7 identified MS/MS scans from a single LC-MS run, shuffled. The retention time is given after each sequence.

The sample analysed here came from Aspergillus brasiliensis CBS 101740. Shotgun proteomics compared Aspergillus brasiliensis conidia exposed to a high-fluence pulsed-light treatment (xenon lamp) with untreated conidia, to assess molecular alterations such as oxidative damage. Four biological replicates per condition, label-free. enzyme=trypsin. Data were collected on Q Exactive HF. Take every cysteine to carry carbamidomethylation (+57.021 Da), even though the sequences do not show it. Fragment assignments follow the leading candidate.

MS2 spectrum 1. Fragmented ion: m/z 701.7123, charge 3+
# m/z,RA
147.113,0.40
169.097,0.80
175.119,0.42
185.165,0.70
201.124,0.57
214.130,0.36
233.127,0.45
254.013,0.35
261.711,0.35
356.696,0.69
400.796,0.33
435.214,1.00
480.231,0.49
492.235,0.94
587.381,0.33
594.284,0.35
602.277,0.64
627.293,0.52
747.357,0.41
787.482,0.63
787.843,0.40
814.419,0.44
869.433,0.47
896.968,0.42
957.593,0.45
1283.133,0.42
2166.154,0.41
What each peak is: 147.11 y1, 587.38 y5, 787.48 y7, 957.59 y9, 480.23 b4, 627.29 b5, 869.43 b7, 435.21 b7(2+), 492.24 b8(2+), 602.28 b10(2+), 201.12 internal-LS
Best match: ADRHFIENYGLSIIDIVK
Certainty: 0.99
Recorded at 73.2 min

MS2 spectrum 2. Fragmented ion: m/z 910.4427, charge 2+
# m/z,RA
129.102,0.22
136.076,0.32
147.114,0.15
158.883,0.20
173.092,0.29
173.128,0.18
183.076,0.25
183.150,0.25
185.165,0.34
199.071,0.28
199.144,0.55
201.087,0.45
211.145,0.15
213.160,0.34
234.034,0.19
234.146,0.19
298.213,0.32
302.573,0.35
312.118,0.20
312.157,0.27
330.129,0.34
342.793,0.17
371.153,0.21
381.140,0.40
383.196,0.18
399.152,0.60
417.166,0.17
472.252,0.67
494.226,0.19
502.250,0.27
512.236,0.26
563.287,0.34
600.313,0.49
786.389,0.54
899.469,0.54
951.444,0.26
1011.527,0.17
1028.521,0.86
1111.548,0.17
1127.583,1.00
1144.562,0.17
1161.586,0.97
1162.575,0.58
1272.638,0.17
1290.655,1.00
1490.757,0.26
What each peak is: 147.11 y1, 234.15 y2, 472.25 y4, 600.31 y5, 786.39 y6, 899.47 y7, 1028.52 y8, 1127.58 y9, 1290.66 y10, 1490.76 y12, 201.09 b2, 330.13 b3, 417.17 b4, 129.10 y1-18, 1272.64 y10-18, 183.08 b2-18, 312.12 b3-18, 399.15 b4-18, 512.24 b5-18, 173.09 a2, 136.08 immonium Y
Best match: EAESLYVELWQHTSK
Certainty: 0.99
Recorded at 61.5 min

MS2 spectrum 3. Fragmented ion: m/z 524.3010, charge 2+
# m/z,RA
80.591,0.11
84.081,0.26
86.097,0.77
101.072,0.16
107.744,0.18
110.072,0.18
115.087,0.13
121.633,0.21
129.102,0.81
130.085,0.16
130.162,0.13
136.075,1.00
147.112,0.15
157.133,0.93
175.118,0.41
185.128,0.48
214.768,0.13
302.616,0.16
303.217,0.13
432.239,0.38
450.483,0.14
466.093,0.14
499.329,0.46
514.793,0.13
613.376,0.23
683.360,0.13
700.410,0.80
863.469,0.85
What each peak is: 175.12 y1, 499.33 y4, 613.38 y5, 700.41 y6, 863.47 y7, 432.24 y7(2+), 185.13 b2, 157.13 a2, 84.08 immonium K-17, 86.10 immonium L/I, 136.08 immonium Y
Best match: ALYSNPVKR
Certainty: 0.99
Recorded at 15.4 min

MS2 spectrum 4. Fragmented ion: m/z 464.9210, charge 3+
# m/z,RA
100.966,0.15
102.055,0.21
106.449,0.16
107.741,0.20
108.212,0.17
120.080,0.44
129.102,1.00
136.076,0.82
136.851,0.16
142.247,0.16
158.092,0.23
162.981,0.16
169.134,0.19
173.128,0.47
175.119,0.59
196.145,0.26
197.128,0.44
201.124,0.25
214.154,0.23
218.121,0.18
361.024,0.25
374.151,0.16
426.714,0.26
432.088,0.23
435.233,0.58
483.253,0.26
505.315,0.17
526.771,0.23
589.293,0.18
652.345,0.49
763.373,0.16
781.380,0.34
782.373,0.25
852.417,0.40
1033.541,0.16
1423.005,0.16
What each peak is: 175.12 y1, 652.35 y5, 781.38 y6, 852.42 y7, 426.71 y7(2+), 483.25 y8(2+), 526.77 y9(2+), 158.09 y1-17, 763.37 y6-18, 214.15 a2, 102.06 immonium E, 136.08 immonium Y
Best match: QLVSLAEGYEKR
Certainty: 0.99
Recorded at 34.0 min

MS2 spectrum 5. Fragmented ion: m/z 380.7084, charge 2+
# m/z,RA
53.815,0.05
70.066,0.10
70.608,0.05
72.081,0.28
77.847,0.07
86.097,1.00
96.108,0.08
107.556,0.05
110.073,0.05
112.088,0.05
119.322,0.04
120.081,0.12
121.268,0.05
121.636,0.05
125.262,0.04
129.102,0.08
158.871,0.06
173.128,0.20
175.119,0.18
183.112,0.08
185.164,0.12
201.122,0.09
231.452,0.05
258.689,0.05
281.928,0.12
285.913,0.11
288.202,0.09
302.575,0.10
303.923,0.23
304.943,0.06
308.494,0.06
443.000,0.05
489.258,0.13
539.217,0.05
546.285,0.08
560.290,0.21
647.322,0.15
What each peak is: 175.12 y1, 489.26 y4, 560.29 y5, 647.32 y6, 201.12 b2, 183.11 b2-18, 173.13 a2, 86.10 immonium L/I, 112.09 immonium R-17
Best match: LSAAGWR
Certainty: 0.95
Recorded at 25.5 min

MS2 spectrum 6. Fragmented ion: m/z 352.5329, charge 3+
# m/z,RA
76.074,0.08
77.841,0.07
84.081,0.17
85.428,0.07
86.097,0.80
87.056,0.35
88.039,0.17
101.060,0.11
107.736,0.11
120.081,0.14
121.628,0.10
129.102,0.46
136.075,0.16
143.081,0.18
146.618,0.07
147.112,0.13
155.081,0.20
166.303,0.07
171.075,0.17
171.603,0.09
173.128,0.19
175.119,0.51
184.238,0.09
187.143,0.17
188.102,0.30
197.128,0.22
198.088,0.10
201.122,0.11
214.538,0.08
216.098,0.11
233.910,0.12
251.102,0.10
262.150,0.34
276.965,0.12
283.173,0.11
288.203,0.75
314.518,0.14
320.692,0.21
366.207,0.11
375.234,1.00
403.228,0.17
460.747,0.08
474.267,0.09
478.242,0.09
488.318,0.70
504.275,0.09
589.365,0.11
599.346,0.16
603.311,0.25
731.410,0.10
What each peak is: 175.12 y1, 288.20 y2, 403.23 y3, 474.27 y4, 603.31 y5, 731.41 y6, 366.21 y6(2+), 314.52 y8(3+), 87.06 a1, 84.08 immonium K-17, 86.10 immonium L/I, 88.04 immonium D
Best match: NPLKEADIR
Certainty: 0.99
Recorded at 16.9 min

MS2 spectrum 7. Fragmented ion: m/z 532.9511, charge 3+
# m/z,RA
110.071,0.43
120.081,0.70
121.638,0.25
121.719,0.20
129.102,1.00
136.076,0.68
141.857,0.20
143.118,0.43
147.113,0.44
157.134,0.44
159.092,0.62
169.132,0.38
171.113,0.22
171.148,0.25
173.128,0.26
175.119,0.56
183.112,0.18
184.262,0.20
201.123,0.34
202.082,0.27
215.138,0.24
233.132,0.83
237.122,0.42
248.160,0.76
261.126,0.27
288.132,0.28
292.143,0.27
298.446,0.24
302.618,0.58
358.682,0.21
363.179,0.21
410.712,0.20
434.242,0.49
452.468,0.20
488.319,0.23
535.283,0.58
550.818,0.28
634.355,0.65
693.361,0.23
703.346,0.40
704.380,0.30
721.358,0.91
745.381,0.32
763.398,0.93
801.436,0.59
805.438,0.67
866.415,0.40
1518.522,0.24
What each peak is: 147.11 y1, 248.16 y2, 434.24 y3, 535.28 y4, 634.36 y5, 763.40 y6, 292.14 b3, 363.18 b4, 721.36 b8, 129.10 y1-18, 745.38 y6-18, 703.35 b8-18, 110.07 immonium H, 159.09 immonium W
Best match: GPHAITSGIEVTWTK
Certainty: 0.99
Recorded at 43.6 min